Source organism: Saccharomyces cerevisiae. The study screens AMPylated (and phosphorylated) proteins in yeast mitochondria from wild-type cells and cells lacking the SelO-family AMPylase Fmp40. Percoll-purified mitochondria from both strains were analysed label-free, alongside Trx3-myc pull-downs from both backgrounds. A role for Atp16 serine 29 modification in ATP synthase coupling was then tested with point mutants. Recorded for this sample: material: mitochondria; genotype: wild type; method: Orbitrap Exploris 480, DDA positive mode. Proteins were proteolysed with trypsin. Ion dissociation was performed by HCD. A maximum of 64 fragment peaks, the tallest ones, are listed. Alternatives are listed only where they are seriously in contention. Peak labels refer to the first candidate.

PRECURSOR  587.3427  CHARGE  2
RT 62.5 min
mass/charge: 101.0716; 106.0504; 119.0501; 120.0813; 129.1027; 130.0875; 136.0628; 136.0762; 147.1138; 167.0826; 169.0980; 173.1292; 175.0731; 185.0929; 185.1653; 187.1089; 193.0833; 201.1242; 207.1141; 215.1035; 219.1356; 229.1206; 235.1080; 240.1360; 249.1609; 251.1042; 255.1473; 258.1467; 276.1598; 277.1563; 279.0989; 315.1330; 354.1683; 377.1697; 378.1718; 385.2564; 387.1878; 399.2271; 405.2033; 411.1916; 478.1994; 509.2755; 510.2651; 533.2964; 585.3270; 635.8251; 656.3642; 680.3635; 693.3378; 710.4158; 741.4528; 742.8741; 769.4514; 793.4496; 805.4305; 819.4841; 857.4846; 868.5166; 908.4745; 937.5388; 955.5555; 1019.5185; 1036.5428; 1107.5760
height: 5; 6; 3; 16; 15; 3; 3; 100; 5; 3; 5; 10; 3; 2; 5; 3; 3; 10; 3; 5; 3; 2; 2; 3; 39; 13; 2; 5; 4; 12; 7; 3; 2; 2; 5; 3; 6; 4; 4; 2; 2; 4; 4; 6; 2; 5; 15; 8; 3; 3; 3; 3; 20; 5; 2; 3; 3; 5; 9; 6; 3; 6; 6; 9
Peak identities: 106.0504 y1 +S, 219.1356 y2 +L, 258.1467 b2 +KE, 585.3270 b5 +VID, 656.3642 b6 +A, 769.4514 b7 +L, 868.5166 b8 +V, 955.5555 b9 +S, 201.1242 y2-H2O, 240.1360 b2-H2O, 937.5388 b9-H2O, 741.4528 a7
Sequence: KEVIDALVSLS
Assignment confidence: 0.99
Alternative assignments: n/a
Elemental formula: C52H92N12O18
Calculated monoisotopic mass: 1172.6653 Da
Precursor mass error: +4.8 ppm
Intensity explained: 17%
Cleavages seen: 7 of 10
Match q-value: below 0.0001
Source protein: Altered inheritance of mitochondria protein 46, mitochondrial (AIM46, P38885)
Position in protein: 300-310
Observed mass: 1172.671 Da
Residues the ladder does not order: K1-E2, V3-D5
Likely co-fragmented peptide: YLVDYAQDLFKEEK, 3+, precursor 587.63. Ions: 147.1138 y1, 277.1563 b2, 405.2033 y3, 533.2964 y4, 680.3635 y5, 793.4496 y6, 908.4745 y7, 1036.5428 y8, 1107.5760 y9